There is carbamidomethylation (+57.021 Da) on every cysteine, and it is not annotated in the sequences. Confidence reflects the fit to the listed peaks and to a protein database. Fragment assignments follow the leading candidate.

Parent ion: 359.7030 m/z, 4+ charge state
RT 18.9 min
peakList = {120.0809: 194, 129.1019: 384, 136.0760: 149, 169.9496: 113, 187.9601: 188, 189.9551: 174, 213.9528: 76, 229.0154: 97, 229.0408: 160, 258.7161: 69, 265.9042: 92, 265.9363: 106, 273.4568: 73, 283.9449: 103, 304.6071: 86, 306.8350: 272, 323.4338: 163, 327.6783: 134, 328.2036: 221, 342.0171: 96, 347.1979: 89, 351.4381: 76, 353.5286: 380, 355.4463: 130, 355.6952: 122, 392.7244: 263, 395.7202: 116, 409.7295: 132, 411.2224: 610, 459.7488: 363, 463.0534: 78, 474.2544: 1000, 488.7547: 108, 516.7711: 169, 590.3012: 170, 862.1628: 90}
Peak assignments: 411.22: y7++, 459.75: y8++, 306.84: y8+++, 516.77: y10++, 590.30: y11++, 327.68: y12++++, 129.10: b2++, 355.45: prec-NH3++++, 120.08: Imm-F, 136.08: Imm-Y, 355.70: prec-NH3++++ iso1
Suggested sequence: KKFGGPGARARYQ
Probability: 90%
Mods: none; Elemental formula: C64H102N22O16; Matched intensity: 39%; Backbone bonds with an ion: 5 of 12; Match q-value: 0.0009; Order not shown by the fragments: G7-Q13

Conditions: Species sampled: Homo sapiens. Sample details: material: frontal cortex; clinical group: Alzheimer's disease. The digestion used Lys-N. Instrument = Orbitrap Eclipse; fragmentation = HCD.